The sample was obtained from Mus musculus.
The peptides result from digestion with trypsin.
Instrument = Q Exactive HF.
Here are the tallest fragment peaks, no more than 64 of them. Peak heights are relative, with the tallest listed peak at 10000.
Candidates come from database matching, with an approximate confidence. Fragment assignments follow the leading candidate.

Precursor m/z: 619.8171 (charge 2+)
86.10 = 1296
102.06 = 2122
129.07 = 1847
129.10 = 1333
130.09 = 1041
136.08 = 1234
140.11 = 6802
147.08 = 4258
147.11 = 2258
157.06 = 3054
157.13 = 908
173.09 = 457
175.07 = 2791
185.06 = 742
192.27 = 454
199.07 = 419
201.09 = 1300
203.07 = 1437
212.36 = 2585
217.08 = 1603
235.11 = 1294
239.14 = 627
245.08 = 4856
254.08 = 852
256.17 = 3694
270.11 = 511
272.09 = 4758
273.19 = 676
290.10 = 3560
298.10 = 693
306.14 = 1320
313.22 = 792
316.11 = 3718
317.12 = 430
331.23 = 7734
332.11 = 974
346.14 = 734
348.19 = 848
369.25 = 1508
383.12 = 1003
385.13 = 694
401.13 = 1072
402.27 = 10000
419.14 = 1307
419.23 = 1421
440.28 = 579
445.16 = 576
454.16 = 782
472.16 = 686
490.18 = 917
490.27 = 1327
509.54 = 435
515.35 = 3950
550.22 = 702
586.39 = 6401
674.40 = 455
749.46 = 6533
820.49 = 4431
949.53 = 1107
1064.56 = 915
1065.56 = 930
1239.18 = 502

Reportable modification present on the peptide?
Yes. The peptide carries the following: propionylation on K10.

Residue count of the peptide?
Length: 11 residues.

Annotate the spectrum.
- immonium L/I, 86.10
- immonium E, 102.06
- y1-H2O, 129.10
- y1-NH3, 130.09
- immonium Y, 136.08
- a2, 147.08
- y1, 147.11
- b2-H2O, 157.06
- EA-CO internal, 173.09
- b2, 175.07
- SD-H2O internal, 185.06
- EA internal, 201.09
- SD internal, 203.07
- DE-CO internal, 217.08
- AY internal, 235.11
- DE internal, 245.08
- AK(+56.03) internal, 256.17
- b3-H2O, 272.09
- b3, 290.10
- DEA-H2O internal, 298.10
- AYA internal, 306.14
- y2-H2O, 313.22
- DEA internal, 316.11
- y2, 331.23
- SDE internal, 332.11
- YAI internal, 348.19
- IAK(+56.03) internal, 369.25
- b4-H2O, 401.13
- y3, 402.27
- b4, 419.14
- AYAI internal, 419.23
- AIAK(+56.03) internal, 440.28
- b5-H2O, 472.16
- b5, 490.18
- y4, 515.35
- y5, 586.39
- y6, 749.46
- y7, 820.49
- y8, 949.53
- y9, 1064.56
- y9 isotope, 1065.56

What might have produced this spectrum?
1. SSDEAYAIAK(+56.03)K (prob. 0.90)

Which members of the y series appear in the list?
y1, y2, y3, y4, y5, y6, y7, y8 and y9.

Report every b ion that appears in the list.
b2, b3, b4 and b5.

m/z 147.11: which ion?
The peak at m/z 147.11 belongs to y1, i.e. the last residue (K), charge 1+.